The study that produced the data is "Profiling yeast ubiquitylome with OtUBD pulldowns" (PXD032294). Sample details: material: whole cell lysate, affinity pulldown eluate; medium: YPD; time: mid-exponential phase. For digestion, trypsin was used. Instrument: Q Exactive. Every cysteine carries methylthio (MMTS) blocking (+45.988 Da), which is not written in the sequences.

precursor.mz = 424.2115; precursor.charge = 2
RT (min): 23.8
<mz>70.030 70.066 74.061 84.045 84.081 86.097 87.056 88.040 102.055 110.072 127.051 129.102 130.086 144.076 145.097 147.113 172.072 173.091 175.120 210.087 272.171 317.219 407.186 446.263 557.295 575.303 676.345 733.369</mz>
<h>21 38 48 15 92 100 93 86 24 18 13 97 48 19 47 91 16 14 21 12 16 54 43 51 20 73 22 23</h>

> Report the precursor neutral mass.
Mass (neutral) 846.408 Da, computed as (m/z − 1.00728) × 2.

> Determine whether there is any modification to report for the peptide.
No, none.

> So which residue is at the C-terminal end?
K, lysine.

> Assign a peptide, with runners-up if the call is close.
NGTEEGLK (0.99)

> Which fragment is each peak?
y1 147.113
y3 317.219
y4 446.263
y5 575.303
y6 676.345
y7 733.369
b2 172.072
y1-H2O 129.102
y1-NH3 130.086
y5-H2O 557.295
a1 87.056
a2 144.076
Imm-T 74.061
Imm-E-H2O 84.045
Imm-K-NH3 84.081
Imm-L/I 86.097
Imm-E 102.055

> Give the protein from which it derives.
Endoplasmic reticulum transmembrane helix translocase (SPF1, P39986), residues 835 to 842; the same sequence is also encoded elsewhere (other genes: 1).

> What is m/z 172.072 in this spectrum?
The ion b2 gives the peak at m/z 172.072; it corresponds to the first 2 residues (NG), charge 1+.